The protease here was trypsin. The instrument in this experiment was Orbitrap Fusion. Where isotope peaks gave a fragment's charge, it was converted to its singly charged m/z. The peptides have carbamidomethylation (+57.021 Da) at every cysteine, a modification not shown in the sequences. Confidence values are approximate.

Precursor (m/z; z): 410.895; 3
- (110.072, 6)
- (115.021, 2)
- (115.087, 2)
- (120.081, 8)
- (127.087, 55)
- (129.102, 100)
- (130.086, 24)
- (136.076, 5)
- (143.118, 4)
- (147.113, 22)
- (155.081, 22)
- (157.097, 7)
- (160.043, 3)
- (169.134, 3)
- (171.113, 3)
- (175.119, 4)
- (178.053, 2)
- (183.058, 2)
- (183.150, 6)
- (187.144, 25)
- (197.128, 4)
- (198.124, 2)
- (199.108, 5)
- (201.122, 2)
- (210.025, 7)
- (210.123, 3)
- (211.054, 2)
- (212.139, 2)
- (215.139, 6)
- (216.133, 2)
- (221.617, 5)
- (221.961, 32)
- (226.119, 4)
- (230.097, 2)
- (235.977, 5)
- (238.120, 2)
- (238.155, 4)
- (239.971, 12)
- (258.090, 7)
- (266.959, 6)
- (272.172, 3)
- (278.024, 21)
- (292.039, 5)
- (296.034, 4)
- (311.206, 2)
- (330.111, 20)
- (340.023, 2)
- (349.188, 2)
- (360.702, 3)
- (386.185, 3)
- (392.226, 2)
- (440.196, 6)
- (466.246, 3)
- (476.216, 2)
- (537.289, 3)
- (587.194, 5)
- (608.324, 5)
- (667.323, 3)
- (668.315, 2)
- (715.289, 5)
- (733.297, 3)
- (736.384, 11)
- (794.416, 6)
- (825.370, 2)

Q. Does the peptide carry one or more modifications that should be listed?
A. The answer is no.

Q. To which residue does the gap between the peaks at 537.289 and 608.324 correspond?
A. A gap of 71.035 fits alanine (A), residue mass 71.037.

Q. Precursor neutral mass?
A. 1229.663 Da = 3 × (m/z − 1.00728).

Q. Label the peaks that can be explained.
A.
mz,ion
129.10,a2
736.38,y7
157.10,b2
110.07,Imm-H
608.32,y6
226.12,internal AGP
175.12,y1
466.25,y4
272.17,y2
210.12,b3-H2O
537.29,y5

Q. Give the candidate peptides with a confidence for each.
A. {"GVAGPIQAAGHPR": "99%"}

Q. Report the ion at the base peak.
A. Peak at m/z 129.102, assigned a2: the first 2 residues (GV), charge 1+, minus CO.

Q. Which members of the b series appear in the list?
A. b2.

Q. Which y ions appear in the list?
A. y1, y2, y4, y5, y6 and y7.